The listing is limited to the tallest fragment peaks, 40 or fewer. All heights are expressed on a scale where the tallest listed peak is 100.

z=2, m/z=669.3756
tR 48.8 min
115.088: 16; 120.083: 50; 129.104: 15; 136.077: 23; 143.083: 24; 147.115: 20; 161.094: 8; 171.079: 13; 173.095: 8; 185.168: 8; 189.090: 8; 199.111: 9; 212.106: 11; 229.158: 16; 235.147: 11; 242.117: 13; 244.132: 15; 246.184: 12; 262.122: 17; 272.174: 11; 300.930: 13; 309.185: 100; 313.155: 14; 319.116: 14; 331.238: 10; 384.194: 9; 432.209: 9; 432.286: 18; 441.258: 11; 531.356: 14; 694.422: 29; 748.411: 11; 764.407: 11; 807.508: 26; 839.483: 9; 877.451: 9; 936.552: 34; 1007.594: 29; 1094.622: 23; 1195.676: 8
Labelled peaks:
147.115,y1 +K
331.238,y3 +AL
432.286,y4 +T
531.356,y5 +V
694.422,y6 +Y
807.508,y7 +L
936.552,y8 +E
1007.594,y9 +A
1094.622,y10 +S
1195.676,y11 +T
143.083,b2 +AA
244.132,b3 +T
129.104,y1-H2O
313.155,b4-H2O
384.194,b5-H2O
115.088,a2
161.094,internal TS-CO
171.079,internal TS-H2O
173.095,internal AT
189.090,internal TS
136.077,immonium Y
Peptide candidates:
1. AATSAELYVTALK	secure, 99%
Elemental formula: C60H100N14O20 | Theoretical neutral mass: 1336.7238 Da | Share of listed intensity explained: 51% | Bonds covered: 10 of 12 | Neutral mass: 1336.737 Da | Peptide ends: one end was not made by the enzyme

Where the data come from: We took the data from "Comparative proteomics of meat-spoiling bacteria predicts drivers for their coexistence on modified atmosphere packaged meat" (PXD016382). Sample details: material: bacterial cells; medium: meat simulation medium; time: exponential growth phase. The digestion used trypsin. MS2 spectra: HCD, acquired on Q Exactive HF-X.